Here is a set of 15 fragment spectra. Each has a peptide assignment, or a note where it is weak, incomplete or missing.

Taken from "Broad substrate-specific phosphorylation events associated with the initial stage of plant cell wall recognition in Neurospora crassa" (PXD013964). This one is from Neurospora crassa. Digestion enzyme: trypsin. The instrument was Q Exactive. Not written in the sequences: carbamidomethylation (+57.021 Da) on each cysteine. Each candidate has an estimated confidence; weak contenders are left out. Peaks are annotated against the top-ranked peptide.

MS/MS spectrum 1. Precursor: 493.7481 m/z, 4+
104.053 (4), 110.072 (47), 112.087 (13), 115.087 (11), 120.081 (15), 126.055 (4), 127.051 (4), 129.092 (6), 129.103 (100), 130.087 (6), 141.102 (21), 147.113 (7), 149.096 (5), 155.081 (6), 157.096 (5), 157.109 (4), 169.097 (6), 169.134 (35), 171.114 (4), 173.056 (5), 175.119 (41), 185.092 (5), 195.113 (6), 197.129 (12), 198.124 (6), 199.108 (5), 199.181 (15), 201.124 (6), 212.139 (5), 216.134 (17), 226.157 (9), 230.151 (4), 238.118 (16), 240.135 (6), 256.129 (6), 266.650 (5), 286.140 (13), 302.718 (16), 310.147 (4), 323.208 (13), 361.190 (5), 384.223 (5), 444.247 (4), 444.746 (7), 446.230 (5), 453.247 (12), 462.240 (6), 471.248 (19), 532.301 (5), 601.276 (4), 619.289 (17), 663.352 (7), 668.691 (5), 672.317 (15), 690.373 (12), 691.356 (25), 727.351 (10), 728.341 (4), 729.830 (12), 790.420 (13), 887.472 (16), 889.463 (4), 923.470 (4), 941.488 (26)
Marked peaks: {"y1+ +R": 175.119, "y5+": 619.289, "y5++": 310.147, "y8+ +PPK": 941.488, "y8++": 471.248, "b2+ +SK": 216.134, "y1-H2O+": 157.109, "y5-H2O+": 601.276, "y8-H2O+": 923.470, "y8-H2O++": 462.240, "b2-H2O+": 198.124, "b2-NH3+": 199.108, "b5-H3PO4+": 453.247, "int. PGT-H2O": 238.118, "int. PGT": 256.129, "int. KPP": 323.208, "int. PGTK": 384.223, "imm(M)": 104.053, "imm(R-NH3)": 112.087}
Best hit: SKS(ph)PAPPGTKPPKPESMR (85%)
Calculated mass: 1970.9649 Da

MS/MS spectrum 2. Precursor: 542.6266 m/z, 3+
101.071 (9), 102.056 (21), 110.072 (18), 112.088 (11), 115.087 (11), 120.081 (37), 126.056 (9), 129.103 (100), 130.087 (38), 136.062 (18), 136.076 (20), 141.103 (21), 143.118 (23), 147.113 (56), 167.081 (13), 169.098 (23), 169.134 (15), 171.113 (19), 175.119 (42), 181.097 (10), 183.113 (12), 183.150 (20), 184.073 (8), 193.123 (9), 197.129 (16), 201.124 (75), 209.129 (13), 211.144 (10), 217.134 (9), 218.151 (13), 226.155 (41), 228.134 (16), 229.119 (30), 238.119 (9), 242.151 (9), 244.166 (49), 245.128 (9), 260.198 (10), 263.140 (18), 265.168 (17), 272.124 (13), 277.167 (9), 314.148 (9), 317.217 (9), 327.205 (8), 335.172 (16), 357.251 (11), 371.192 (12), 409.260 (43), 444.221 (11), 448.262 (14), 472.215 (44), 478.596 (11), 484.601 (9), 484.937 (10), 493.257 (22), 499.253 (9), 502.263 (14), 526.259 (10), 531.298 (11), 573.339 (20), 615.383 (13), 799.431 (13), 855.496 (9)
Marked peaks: {"y1+ +K": 147.113, "y2+ +A": 218.151, "y6+": 615.383, "b2+ +AP": 169.098, "y1-H2O+": 129.103, "y1-NH3+": 130.087, "y2-NH3+": 201.124, "y4-NH3++": 193.123, "y12-H3PO4++": 573.339, "a2+": 141.103}
Best hit: APLTPPGT(ph)PVVNALAK (75%) or APLT(ph)PPGTPVVNALAK (15%)
The site of the modification is ambiguous.

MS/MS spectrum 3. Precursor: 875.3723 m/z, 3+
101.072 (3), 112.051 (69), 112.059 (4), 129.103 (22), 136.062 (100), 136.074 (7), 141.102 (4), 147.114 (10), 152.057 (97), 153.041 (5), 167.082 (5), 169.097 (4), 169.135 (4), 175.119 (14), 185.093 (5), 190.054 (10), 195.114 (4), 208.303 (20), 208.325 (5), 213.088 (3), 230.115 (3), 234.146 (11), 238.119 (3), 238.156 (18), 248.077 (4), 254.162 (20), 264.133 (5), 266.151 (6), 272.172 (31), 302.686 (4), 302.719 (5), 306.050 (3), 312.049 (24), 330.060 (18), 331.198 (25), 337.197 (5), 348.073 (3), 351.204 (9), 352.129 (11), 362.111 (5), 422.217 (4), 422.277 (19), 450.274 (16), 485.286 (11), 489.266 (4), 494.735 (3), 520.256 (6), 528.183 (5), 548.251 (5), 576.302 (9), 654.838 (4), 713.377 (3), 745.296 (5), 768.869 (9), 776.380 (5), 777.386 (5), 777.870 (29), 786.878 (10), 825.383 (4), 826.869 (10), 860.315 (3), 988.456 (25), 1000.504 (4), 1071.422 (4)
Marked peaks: {"y1+ +K": 147.114, "y2+ +S": 234.146, "y3+ +P": 331.198, "y5+ +SA": 489.266, "y6+ +S": 576.302, "y8+ +AE": 776.380, "y10+ +PD": 988.456, "y10++": 494.735, "b3+ +AIS(ph)": 352.129, "b5+ +PV": 548.251, "y1-H2O+": 129.103, "b4-H3PO4+": 351.204, "b5-H3PO4+": 450.274, "a5+": 520.256, "imm(Q)": 101.072}
Best hit: AIS(ph)PVPPSPSAQDT(ph)QPDAESSAPSK (45%) or AIS(ph)PVPPS(ph)PSAQDTQPDAESSAPSK (35%) or AIS(ph)PVPPSPS(ph)AQDTQPDAESSAPSK (10%)
The site of the modification is ambiguous.

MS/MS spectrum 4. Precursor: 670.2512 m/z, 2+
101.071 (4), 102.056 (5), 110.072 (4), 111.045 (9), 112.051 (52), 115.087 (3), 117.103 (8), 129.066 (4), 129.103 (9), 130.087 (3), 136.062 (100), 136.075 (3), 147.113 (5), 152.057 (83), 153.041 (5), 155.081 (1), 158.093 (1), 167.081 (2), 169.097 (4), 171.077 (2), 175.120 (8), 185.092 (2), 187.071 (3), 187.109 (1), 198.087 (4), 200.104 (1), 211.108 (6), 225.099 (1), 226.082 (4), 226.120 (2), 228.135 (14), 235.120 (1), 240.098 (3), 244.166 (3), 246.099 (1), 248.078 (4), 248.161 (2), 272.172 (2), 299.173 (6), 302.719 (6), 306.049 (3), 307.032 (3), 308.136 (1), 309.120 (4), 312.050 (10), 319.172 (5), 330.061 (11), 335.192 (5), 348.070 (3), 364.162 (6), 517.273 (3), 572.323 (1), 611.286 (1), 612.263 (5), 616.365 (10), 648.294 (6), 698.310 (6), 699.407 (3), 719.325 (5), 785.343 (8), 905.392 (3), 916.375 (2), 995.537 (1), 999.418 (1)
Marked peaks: {"y1+ +R": 175.120, "y3+ +GS": 319.172, "y5+ +YE": 611.286, "y6+ +S": 698.310, "y7+ +S": 785.343, "y8+ +M": 916.375, "y1-NH3+": 158.093, "y9-H3PO4+": 999.418, "b2-H2O+": 225.099, "b2-NH3+": 226.082, "a1+": 101.071, "imm(E)": 102.056, "imm(Y)": 136.075}
Best hit: QNT(ph)MSSYEGSR (90%)
Calculated mass: 1338.4911 Da

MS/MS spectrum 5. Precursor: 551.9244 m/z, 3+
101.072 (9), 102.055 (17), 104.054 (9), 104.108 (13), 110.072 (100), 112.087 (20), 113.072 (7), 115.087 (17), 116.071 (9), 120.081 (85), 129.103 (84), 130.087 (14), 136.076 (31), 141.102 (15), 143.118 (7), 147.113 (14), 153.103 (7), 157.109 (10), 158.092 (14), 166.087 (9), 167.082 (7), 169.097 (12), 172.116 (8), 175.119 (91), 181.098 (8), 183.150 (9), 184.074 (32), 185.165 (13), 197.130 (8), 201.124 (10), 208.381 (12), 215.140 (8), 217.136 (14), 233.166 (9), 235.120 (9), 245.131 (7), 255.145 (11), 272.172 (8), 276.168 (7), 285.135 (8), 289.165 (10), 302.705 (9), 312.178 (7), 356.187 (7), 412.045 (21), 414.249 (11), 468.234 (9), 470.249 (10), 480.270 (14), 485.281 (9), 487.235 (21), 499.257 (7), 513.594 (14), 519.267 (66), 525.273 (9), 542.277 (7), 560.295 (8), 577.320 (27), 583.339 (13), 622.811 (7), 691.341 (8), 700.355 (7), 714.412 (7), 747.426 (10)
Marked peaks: {"y1+ +R": 175.119, "y2+ +H": 312.178, "y4+ +SA": 470.249, "y5+ +I": 583.339, "y1-H2O+": 157.109, "y1-NH3+": 158.092, "y12-H3PO4++": 700.355, "b4-H3PO4+": 468.234, "b6-H3PO4++": 356.187, "b8-H3PO4++": 487.235, "b11-H3PO4++": 622.811, "b12-H3PO4++": 691.341, "parent-H3PO4+++": 519.267, "int. IS": 201.124, "imm(Q)": 101.072, "imm(H)": 110.072, "imm(R-NH3)": 112.087, "imm(F)": 120.081}
Best hit: RQNS(ph)SRFDISAHR (60%) or RQNSS(ph)RFDISAHR (35%)
The site of the modification is ambiguous.

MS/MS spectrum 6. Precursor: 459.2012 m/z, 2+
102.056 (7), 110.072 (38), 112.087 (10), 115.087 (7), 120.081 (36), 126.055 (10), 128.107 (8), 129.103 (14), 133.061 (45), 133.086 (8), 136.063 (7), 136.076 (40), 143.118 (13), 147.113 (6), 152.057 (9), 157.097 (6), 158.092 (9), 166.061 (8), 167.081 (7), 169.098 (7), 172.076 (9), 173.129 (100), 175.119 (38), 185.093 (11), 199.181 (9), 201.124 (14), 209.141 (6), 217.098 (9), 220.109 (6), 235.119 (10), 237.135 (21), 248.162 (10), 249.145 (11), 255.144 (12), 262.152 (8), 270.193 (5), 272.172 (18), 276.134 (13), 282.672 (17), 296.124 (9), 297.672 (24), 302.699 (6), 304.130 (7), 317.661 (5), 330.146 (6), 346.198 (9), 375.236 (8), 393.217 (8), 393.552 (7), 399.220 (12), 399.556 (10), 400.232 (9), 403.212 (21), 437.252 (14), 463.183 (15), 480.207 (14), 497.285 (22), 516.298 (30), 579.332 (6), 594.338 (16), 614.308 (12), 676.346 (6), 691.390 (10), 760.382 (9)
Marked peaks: {"y1+ +R": 175.119, "y2+ +P": 272.172, "y3+ +M": 403.212, "y4+ +L": 516.298, "y1-NH3+": 158.092, "y2-NH3+": 255.144, "b3-H3PO4+": 304.130, "imm(R-NH3)": 112.087, "imm(F)": 120.081}
Best hit: SS(ph)FLMPR (60%) or S(ph)SFLMPR (35%)
The site of the modification is ambiguous.

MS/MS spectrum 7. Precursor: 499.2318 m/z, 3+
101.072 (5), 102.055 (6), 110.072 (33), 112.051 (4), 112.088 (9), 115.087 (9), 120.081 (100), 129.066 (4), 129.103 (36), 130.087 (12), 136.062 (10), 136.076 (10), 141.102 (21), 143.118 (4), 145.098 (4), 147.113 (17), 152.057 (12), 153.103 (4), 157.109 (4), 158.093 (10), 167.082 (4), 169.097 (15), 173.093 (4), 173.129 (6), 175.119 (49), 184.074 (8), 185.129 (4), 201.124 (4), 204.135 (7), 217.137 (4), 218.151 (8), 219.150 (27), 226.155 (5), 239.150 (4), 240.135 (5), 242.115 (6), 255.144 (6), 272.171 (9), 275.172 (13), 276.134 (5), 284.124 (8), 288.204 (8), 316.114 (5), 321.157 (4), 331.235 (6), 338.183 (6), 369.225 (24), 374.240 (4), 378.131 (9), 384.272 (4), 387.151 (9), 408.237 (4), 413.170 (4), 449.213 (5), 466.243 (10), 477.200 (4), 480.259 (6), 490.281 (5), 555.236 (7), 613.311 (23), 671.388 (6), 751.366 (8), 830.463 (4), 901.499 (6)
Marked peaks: {"y1+ +R": 175.119, "y2+ +Y": 338.183, "y3+ +Q": 466.243, "y4+ +F": 613.311, "b2+ +TA": 173.093, "y1-H2O+": 157.109, "y1-NH3+": 158.093, "y2-NH3+": 321.157, "y3-NH3+": 449.213, "b3-H3PO4+": 242.115, "a2+": 145.098, "imm(Q)": 101.072, "imm(E)": 102.055, "imm(R-NH3)": 112.088, "imm(F)": 120.081, "imm(Y)": 136.076}
Best hit: TAS(ph)LTESIFQYR (40%) or TASLT(ph)ESIFQYR (30%) or TASLTES(ph)IFQYR (30%)
The site of the modification is ambiguous.

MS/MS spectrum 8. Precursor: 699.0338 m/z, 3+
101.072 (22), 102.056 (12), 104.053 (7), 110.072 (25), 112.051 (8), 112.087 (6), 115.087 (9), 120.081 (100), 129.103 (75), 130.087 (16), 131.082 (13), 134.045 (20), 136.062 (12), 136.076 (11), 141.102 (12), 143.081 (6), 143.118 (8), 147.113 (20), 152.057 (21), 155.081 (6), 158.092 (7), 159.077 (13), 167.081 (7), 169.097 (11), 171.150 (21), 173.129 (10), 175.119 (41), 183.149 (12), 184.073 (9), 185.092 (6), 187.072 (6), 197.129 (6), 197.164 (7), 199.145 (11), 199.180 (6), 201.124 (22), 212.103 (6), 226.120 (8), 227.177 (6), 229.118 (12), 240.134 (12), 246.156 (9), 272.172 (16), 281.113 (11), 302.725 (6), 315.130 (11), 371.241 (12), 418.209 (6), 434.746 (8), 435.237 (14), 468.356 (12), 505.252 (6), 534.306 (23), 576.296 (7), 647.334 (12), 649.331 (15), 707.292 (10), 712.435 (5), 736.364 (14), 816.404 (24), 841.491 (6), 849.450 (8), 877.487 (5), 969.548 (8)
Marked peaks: {"y1+ +R": 175.119, "y3+ +PY": 435.237, "y4+ +V": 534.306, "y5+ +D": 649.331, "y6+ +S": 736.364, "y7+ +L": 849.450, "b4+": 468.356, "y1-NH3+": 158.092, "y3-NH3+": 418.209, "imm(R-NH3)": 112.087, "imm(Y)": 136.076}
Best hit: KLLLPPSASTS(ph)ALSDVPYR (25%) or KLLLPPSAS(ph)TSALSDVPYR (25%) or KLLLPPSAST(ph)SALSDVPYR (20%) or KLLLPPS(ph)ASTSALSDVPYR (15%)
The site of the modification is ambiguous.

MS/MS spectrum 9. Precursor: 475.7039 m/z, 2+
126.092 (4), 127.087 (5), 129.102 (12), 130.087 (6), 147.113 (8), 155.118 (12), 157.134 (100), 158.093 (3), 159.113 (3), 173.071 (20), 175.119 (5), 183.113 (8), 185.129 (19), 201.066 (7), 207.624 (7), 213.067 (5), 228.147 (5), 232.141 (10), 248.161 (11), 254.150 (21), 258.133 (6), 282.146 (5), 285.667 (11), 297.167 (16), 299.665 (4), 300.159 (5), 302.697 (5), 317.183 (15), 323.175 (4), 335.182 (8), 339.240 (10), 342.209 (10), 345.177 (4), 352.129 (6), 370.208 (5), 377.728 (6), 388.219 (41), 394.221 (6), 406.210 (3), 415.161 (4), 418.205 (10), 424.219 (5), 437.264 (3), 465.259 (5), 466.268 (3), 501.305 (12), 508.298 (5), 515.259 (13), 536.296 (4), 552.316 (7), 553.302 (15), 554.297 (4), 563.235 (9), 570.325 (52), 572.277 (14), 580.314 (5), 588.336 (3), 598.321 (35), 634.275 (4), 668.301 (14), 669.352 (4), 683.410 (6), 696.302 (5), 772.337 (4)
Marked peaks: {"y1+ +K": 147.113, "y2+ +T": 248.161, "y3+ +S(ph)": 415.161, "b2+ +AL": 185.129, "b3+ +S(ph)": 352.129, "y1-H2O+": 129.102, "y1-NH3+": 130.087, "y3-H3PO4+": 317.183, "y4-H3PO4+": 388.219, "y5-H3PO4+": 501.305, "y6-H3PO4+": 668.301, "b3-H3PO4+": 254.150, "a2+": 157.134}
Best hit: ALS(ph)LAS(ph)TK (98%)
Calculated mass: 949.3923 Da

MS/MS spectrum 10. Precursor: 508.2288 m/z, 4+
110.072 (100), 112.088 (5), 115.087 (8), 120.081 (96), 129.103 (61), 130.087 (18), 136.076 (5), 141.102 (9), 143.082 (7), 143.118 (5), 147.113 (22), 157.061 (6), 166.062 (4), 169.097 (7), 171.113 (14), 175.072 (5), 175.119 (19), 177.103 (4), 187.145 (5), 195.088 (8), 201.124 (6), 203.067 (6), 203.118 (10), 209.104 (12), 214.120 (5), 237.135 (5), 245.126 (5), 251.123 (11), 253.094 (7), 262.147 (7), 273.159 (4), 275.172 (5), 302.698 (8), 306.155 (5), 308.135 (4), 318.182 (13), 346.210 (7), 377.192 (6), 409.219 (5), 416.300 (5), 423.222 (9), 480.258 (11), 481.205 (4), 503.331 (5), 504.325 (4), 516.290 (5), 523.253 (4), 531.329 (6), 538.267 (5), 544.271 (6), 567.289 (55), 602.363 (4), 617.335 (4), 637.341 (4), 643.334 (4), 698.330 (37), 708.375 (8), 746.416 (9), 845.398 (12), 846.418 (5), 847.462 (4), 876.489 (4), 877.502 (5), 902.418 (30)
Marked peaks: {"y1+ +K": 147.113, "y3+ +RL": 416.300, "y4+ +D": 531.329, "y5+ +A": 602.363, "y7+ +GS": 746.416, "y8+ +T": 847.462, "b2+ +SD": 203.067, "y1-H2O+": 129.103, "y1-NH3+": 130.087, "a2+": 175.072, "int. HDID": 481.205, "imm(H)": 110.072, "imm(R-NH3)": 112.088}
Best hit: SDVHDIDHS(ph)PTGSADRLK (80%)

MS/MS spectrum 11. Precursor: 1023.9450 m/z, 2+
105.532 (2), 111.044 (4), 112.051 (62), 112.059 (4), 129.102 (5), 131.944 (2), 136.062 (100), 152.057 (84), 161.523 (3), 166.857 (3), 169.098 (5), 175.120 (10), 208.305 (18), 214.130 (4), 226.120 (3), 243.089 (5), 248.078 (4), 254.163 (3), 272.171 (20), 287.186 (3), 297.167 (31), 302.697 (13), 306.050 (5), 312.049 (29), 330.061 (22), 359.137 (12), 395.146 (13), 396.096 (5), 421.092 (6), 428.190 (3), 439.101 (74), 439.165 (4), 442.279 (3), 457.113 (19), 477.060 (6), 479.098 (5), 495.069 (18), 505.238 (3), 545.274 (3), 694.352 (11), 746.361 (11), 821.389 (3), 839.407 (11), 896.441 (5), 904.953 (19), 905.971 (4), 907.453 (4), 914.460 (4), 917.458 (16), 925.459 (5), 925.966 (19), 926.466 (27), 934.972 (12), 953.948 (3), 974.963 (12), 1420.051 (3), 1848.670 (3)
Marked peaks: {"y1+ +R": 175.120, "y2+ +P": 272.171, "y3+ +S(ph)": 439.165, "b2+ +GR": 214.130, "b3+ +T(ph)": 395.146, "y2-H2O+": 254.163, "b3-H3PO4+": 297.167, "b9-H3PO4+": 821.389, "parent-H3PO4++": 974.963}
Best hit: GRT(ph)PPGASDSYVPSRS(ph)PR (55%) or GRTPPGASDS(ph)YVPSRS(ph)PR (10%) or GRTPPGASDSY(ph)VPSRS(ph)PR (10%)
The site of the modification is ambiguous.

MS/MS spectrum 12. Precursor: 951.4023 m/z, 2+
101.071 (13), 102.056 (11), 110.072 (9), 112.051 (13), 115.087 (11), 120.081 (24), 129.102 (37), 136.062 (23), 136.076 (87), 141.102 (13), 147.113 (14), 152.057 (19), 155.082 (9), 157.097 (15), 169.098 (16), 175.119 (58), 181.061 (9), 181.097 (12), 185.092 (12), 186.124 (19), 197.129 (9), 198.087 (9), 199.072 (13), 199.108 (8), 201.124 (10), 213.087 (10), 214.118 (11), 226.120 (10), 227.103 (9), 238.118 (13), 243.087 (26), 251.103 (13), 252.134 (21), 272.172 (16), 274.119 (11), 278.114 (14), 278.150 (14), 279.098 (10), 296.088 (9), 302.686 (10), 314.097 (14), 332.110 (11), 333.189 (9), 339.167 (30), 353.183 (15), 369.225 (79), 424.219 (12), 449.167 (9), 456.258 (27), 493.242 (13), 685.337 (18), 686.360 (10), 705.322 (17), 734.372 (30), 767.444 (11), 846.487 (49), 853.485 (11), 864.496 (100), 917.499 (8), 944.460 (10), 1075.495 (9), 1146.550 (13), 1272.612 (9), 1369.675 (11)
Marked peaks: {"y1+ +R": 175.119, "y2+ +P": 272.172, "y3+ +P": 369.225, "y4+ +S": 456.258, "y7+ +PTL": 767.444, "y8+ +P": 864.496, "b3+ +ESD": 332.110, "y8-H2O+": 846.487, "b2-H2O+": 199.072, "b3-H2O+": 314.097, "a1+": 102.056, "int. SP-CO": 157.097, "int. PT-H2O": 181.097, "int. SP": 185.092, "int. PT": 199.108, "int. LS": 201.124, "int. DP": 213.087, "int. DY-CO": 251.103, "int. YN": 278.114, "int. DY": 279.098, "imm(F)": 120.081, "imm(Y)": 136.076}
Best hit: ESDYNFS(ph)DPPTLSPPR (85%)
Calculated mass: 1900.7880 Da

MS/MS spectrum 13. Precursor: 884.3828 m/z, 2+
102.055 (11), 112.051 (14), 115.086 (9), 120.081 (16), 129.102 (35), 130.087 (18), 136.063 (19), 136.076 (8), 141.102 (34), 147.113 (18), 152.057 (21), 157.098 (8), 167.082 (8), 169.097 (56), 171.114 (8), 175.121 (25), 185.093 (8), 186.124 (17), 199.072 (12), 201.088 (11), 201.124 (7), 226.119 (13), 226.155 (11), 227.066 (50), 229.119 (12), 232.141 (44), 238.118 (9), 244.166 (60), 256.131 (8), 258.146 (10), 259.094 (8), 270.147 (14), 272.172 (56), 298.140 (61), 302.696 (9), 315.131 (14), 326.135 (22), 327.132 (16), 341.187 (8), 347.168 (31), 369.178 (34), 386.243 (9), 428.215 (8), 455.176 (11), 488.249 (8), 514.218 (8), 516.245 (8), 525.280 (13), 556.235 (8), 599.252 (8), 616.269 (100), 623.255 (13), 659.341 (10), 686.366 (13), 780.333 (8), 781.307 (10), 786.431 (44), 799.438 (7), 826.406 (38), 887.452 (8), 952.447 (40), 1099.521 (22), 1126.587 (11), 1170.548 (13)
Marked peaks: {"y1+ +R": 175.121, "y2+ +G": 232.141, "y3+ +D": 347.168, "y6+ +PGD": 616.269, "y8+ +PI": 826.406, "y11++ +FGS(ph)": 599.252, "y10-H3PO4+": 952.447, "y11-H3PO4+": 1099.521, "y12-H3PO4+": 1170.548, "b2-H2O+": 185.093, "int. TPA": 270.147, "int. PAE": 298.140, "int. PAEA": 369.178, "int. PAEAF": 516.245, "imm(E)": 102.055, "imm(F)": 120.081}
Best hit: TTPAEAFGS(ph)PIPGDDGR (99%)
Calculated mass: 1766.7513 Da

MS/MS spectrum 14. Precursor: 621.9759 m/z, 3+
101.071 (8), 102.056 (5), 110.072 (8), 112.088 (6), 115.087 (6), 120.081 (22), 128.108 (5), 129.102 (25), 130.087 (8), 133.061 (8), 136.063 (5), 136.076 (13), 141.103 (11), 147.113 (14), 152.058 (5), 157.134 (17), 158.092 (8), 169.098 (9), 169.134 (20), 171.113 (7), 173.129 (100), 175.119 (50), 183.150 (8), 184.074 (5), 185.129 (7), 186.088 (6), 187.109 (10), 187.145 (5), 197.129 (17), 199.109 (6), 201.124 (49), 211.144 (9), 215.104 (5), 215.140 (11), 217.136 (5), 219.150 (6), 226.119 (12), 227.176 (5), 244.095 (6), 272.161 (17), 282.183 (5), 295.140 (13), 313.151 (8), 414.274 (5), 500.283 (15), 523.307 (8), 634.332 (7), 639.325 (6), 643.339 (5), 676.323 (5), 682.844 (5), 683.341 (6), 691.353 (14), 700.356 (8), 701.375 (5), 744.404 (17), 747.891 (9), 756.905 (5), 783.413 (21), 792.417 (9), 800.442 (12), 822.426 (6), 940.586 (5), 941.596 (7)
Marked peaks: {"y1+ +R": 175.119, "y4+ +PID": 500.283, "y6+ +PF": 744.404, "b2+ +SL": 201.124, "b3+ +A": 272.161, "b7+": 643.339, "b8+ +G": 700.356, "y1-NH3+": 158.092, "y12-H3PO4++": 634.332, "y13-H3PO4++": 691.353, "y14-H3PO4++": 747.891, "y15-H3PO4++": 783.413, "b8-NH3+": 683.341, "a2+": 173.129, "int. LA-CO": 157.134, "int. PI-CO": 183.150, "int. LA": 185.129, "int. PI": 211.144, "imm(R-NH3)": 112.088, "imm(F)": 120.081}
Best hit: SLALNSGGPRS(ph)PFPIDR (80%) or SLALNS(ph)GGPRSPFPIDR (15%)
The site of the modification is ambiguous.

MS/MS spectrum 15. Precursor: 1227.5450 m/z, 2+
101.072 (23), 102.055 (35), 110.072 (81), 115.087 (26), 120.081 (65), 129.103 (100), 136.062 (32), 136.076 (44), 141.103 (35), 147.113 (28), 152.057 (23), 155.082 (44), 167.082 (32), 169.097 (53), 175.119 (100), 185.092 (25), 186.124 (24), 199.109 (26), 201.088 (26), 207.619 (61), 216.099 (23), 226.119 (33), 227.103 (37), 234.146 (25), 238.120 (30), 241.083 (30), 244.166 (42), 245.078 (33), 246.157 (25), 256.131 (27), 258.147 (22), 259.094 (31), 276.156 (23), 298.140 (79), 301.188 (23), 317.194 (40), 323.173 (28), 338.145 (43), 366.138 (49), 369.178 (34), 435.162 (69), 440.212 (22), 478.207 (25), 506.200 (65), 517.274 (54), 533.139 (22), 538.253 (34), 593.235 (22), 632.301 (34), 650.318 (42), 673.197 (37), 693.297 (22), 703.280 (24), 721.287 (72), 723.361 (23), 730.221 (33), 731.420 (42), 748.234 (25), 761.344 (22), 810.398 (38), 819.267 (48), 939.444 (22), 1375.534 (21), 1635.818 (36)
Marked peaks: {"y1+ +K": 147.113, "y2+ +E": 276.156, "y4+ +FD": 538.253, "y6+ +GK": 723.361, "y7+ +S": 810.398, "y8+ +E": 939.444, "y15+": 1635.818, "b3+ +(ac)-ADH": 366.138, "b4+ +S(ph)": 533.139, "b7+ +ASG": 748.234, "b8+ +A": 819.267, "y1-H2O+": 129.103, "y2-H2O+": 258.147, "b4-H3PO4+": 435.162, "b5-H3PO4+": 506.200, "b6-H3PO4+": 593.235, "b6-H2O+": 673.197, "b7-H2O+": 730.221, "b8-H3PO4+": 721.287, "a2+": 201.088, "a3+": 338.145, "int. ASG": 216.099, "int. GAP": 226.119, "imm(E)": 102.055, "imm(H)": 110.072, "imm(F)": 120.081}
Best hit: (ac)-ADHS(ph)ASGAPALSTNIESGKFDEK (98%)
Calculated mass: 2453.0748 Da